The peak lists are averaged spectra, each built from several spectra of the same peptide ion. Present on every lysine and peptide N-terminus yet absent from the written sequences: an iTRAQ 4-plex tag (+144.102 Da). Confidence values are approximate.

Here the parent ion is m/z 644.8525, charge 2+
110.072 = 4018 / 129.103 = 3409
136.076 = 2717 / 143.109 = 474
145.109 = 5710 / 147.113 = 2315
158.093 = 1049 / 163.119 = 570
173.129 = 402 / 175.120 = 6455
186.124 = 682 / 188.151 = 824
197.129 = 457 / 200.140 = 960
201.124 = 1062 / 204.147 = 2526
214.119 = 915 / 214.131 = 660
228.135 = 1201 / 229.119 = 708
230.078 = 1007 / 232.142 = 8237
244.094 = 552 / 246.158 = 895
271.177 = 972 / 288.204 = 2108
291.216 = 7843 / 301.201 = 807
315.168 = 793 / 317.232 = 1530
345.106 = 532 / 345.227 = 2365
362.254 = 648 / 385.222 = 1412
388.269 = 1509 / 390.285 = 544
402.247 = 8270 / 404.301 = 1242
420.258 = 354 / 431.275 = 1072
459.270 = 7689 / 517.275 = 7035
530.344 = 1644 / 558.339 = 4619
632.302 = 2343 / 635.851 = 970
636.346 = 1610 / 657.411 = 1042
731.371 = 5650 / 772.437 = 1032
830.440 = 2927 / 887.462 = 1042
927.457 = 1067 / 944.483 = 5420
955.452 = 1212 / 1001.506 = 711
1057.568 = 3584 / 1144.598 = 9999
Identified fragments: intact tag = 145.11, y_1-NH3 = 158.09, y_1 = 175.12, internal-NV-CO = 186.12, internal-IN-CO = 200.14, a_1 = 204.15, internal-NV = 214.12, internal-IN = 228.14, internal-DN = 230.08, b_1 = 232.14, y_2-NH3 = 271.18, y_2 = 288.20, a_2 = 317.23, internal-DDN = 345.11, b_2 = 345.23, y_3-NH3 = 385.22, y_3 = 402.25, a_3 = 431.28, b_3 = 459.27, y_4 = 517.28, a_4 = 530.34, b_4 = 558.34, y_5 = 632.30, precursor-H2O²⁺ = 635.85, precursor-NH3²⁺ = 636.35, b_5 = 657.41, y_6 = 731.37, b_6 = 772.44, y_7 = 830.44, b_7 = 887.46, y_8-NH3 = 927.46, y_8 = 944.48, b_8 = 1001.51, y_9 = 1057.57
Assignment: SINVVDDNIR
Posterior probability: 99%
PTMs: only the fixed ones; Elemental formula: C51[13C]3H93N16[15N]O19; Calculated monoisotopic mass: 1287.6905 Da; Share of listed intensity explained: 68%

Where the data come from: The sample was obtained from Plasmodium falciparum. Which fragmentation method? HCD.